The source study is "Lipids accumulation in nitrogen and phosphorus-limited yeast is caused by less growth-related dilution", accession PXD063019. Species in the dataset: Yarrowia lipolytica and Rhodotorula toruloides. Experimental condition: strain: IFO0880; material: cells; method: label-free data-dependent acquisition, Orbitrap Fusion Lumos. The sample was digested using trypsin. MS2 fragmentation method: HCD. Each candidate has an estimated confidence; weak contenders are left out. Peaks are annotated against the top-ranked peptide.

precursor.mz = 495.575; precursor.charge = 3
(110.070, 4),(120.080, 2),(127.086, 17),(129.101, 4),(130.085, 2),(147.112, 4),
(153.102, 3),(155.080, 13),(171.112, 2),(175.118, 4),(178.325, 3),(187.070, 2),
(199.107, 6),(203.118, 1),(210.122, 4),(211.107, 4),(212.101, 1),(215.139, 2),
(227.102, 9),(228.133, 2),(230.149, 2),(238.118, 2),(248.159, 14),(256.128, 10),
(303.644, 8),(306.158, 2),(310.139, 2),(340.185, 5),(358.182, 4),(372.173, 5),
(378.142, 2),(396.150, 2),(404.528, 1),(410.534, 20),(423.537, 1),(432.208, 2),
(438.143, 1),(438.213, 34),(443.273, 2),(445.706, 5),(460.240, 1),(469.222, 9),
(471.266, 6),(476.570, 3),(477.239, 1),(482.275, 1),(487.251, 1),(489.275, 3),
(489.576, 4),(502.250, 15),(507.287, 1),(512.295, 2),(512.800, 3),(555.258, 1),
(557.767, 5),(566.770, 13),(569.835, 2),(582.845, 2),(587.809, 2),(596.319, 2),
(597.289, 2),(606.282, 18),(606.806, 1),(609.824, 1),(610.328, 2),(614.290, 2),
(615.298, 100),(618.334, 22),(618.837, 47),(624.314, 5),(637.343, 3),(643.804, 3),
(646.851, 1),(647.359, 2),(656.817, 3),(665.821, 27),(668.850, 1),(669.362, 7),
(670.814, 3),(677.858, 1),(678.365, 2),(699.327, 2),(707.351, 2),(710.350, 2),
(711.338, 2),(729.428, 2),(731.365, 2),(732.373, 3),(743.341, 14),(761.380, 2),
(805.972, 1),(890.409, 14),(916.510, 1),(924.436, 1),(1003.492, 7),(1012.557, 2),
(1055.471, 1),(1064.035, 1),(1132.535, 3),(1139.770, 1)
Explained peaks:
y1: 175.118
y2: 306.158
y3: 469.222
y4: 606.282
y4^2: 303.644
y5: 743.341
y5^2: 372.173
y6: 890.409
y6^2: 445.706
y7: 1003.492
y7^2: 502.250
y8: 1132.535
y8^2: 566.770
y9^2: 615.298
y9^3: 410.534
y10^2: 665.821
y11^3: 476.570
b2: 155.080
b3: 256.128
y8-H2O^2: 557.767
y10-H2O^2: 656.817
b3-H2O: 238.118
a2: 127.086
a3: 228.133
prec-H2O^3: 489.576
internal-PT-CO: 171.112
internal-PT: 199.107
internal-PE: 227.102
internal-PEI: 340.185
internal-PEIF: 487.251
internal-PEIFH: 624.314
immonium H: 110.070
immonium F: 120.080
Leading candidate: GPTPEIFHHYMR, 0.99
PTMs: none
Calculated mass: 1483.7031 Da
Matched intensity: 59%
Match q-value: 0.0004
Stretches of unproven order: none